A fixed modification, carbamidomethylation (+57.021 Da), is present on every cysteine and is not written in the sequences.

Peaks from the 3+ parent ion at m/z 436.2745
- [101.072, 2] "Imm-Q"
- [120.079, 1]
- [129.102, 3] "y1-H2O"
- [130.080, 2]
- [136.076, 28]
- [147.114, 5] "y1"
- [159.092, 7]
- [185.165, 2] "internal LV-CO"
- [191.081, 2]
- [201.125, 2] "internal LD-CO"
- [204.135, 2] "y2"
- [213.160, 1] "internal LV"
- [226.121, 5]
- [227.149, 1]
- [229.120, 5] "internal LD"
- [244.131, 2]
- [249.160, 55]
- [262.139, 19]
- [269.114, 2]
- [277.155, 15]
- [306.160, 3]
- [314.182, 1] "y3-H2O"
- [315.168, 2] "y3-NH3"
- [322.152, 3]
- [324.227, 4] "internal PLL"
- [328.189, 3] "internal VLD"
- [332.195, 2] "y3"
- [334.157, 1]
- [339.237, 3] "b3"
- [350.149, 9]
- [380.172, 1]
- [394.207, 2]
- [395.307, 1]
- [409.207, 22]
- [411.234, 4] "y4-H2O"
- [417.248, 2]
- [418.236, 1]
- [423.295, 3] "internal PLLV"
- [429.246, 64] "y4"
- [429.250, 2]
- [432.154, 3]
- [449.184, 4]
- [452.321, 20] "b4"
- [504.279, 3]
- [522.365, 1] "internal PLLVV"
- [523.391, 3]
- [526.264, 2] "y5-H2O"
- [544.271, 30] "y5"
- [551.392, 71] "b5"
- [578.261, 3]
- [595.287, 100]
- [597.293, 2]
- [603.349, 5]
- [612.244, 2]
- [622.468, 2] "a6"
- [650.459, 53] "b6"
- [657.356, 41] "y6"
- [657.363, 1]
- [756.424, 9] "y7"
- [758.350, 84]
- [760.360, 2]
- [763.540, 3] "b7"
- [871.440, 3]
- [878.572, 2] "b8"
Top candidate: KPLLVVLDPQGK
Conf.: 99%
Runners-up: nothing close
Monoisotopic mass: 1305.8020 Da; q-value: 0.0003; Protein match: Protein SIEVE ELEMENT OCCLUSION B (E6C27_scaffold501G001880, A0A5A7V141); Position in protein: 440-451; Residues whose order the peaks leave open: K1-L3

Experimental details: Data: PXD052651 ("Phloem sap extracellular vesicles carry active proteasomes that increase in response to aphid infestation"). Species: Cucumis melo var. momordica. The study characterises the proteome of extracellular vesicles isolated from melon phloem sap and asks how it changes in response to aphid infestation. Vesicle samples from aphid-infested and non-infested plants were analysed; each run holds two pooled samples, with two runs per condition. Sample details: material: phloem sap extracellular vesicles. The digestion used trypsin. Instrument: TripleTOF 5600.